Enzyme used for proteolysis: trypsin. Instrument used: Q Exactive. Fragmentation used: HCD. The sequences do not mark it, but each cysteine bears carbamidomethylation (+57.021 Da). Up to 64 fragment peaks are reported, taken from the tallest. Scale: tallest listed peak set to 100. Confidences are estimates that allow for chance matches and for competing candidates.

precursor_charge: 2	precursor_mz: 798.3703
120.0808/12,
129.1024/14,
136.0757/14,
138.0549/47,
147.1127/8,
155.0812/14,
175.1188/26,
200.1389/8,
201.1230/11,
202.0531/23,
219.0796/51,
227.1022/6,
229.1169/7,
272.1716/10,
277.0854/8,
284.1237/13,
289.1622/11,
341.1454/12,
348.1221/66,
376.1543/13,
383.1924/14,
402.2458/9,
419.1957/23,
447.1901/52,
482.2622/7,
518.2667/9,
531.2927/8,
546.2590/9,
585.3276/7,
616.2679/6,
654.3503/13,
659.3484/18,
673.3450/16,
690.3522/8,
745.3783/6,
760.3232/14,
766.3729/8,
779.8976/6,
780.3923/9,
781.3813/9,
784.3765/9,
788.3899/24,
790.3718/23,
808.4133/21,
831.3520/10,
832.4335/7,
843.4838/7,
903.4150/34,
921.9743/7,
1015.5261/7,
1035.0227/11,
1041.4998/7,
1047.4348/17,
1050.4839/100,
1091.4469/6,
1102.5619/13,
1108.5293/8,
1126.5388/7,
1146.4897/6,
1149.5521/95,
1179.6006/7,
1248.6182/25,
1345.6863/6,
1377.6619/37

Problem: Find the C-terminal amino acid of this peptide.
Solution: Arginine, written R.

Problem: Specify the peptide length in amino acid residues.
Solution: Peptide length = 13 residues.

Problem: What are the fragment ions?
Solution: 175.12 y1 +R | 289.16 y2 +N | 402.25 y3 +L | 531.29 y4 +E | 659.35 y5 +Q | 788.39 y6 +E | 903.42 y7 +D | 1050.48 y8 +F | 1149.55 y9 +V | 1248.62 y10 +V | 1377.66 y11 +E | 219.08 b2 +AM(+15.99) | 348.12 b3 +E | 447.19 b4 +V | 546.26 b5 +V | 155.08 b2-CH4SO | 284.12 b3-CH4SO | 383.19 b4-CH4SO | 482.26 b5-CH4SO | 1047.43 b9-H2O | 419.20 a4 | 518.27 a5 | 766.37 parent-CH4SO 2+ | 201.12 int EV-CO | 229.12 int EV | 277.09 int M(+15.99)E | 376.15 int M(+15.99)EV | 120.08 imm F

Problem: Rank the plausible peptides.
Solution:
- AM(+15.99)EVVFDEQELNR [almost certain]

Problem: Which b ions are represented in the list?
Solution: b2, b3, b4 and b5.

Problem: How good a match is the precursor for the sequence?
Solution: Error in ppm: -2.3 (calculated m/z 798.3721).

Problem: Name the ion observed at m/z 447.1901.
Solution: That's b4 at m/z 447.1901, in other words the first 4 residues (AMEV), charge 1+.

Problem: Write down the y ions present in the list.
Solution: y1, y2, y3, y4, y5, y6, y7, y8, y9, y10 and y11.